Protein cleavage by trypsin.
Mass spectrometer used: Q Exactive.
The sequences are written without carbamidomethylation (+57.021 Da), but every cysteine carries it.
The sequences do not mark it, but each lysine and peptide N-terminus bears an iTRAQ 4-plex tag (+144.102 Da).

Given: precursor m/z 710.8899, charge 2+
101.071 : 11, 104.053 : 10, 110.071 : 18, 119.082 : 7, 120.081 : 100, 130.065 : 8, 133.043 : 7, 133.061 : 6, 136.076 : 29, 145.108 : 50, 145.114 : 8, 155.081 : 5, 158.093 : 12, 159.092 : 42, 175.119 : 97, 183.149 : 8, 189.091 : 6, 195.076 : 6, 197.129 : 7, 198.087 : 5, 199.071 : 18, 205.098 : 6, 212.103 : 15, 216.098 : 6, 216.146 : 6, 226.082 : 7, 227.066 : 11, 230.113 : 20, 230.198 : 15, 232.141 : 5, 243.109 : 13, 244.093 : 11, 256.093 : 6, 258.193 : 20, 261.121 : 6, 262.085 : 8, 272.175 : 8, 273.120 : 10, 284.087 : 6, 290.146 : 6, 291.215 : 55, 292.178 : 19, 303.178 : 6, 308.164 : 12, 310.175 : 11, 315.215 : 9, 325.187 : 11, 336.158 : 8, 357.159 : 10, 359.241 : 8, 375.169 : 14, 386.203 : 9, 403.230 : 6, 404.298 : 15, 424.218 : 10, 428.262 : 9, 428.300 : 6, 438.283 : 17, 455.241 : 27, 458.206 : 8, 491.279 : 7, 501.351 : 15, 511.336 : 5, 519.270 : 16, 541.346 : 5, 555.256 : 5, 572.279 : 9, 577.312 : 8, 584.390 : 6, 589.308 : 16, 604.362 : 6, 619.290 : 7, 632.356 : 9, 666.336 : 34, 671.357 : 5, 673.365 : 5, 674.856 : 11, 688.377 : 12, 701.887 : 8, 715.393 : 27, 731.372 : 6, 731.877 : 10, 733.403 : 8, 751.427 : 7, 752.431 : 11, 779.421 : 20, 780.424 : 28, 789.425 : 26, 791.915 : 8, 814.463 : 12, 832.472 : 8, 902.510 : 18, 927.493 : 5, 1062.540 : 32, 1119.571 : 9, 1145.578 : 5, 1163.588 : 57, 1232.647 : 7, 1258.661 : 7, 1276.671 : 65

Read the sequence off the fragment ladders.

A precursor at m/z 710.8899 with charge 2+ means a neutral mass of 1419.765 Da.

y-ion series, C-terminus onward, starting at 19.018 (water plus a proton):
y1 175.119: +156.101 = R
y2 290.146: +115.027 = D
y3 403.230: +113.084 = L/I
y4 589.308: +186.078 = W
y5 688.377: +99.069 = V
y6 789.425: +101.048 = T
y7 902.510: +113.085 = L/I
y8 1062.540: +160.030 = C(+57.02)
y9 1163.588: +101.048 = T
What is left from the last y ion to MH+: 257.18 = L/I with the terminal +144.10

b ions read from the N-terminal end; the starting point is a proton (1.007):
b1 258.193: +257.186 = L/I with the terminal +144.10
b2 359.241: +101.048 = T
b3 519.270: +160.029 = C(+57.02)
b4 632.356: +113.086 = L/I
b5 733.403: +101.047 = T
b6 832.472: +99.069 = V

matched_peptide = LTCLTVWLDR; calculated_mass = 1419.767 Da. The ladders do not distinguish L from I.

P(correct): 99%
Peak assignments: 133.043 -> imm(C(cam)) | 145.108 -> whole tag | 158.093 -> y1-NH3 | 159.092 -> imm(W) | 175.119 -> y1 | 230.198 -> a1 | 258.193 -> b1 | 273.120 -> y2-NH3 | 290.146 -> y2 | 357.159 -> TCL-H2O internal | 359.241 -> b2 | 375.169 -> TCL internal | 386.203 -> y3-NH3 | 403.230 -> y3 | 491.279 -> a3 | 519.270 -> b3 | 572.279 -> y4-NH3 | 589.308 -> y4 | 604.362 -> a4 | 632.356 -> b4 | 671.357 -> y5-NH3 | 688.377 -> y5 | 701.887 -> parent-H2O 2+ | 715.393 -> b5-H2O | 733.403 -> b5 | 789.425 -> y6 | 814.463 -> b6-H2O | 832.472 -> b6 | 902.510 -> y7 | 1062.540 -> y8 | 1145.578 -> y9-H2O | 1163.588 -> y9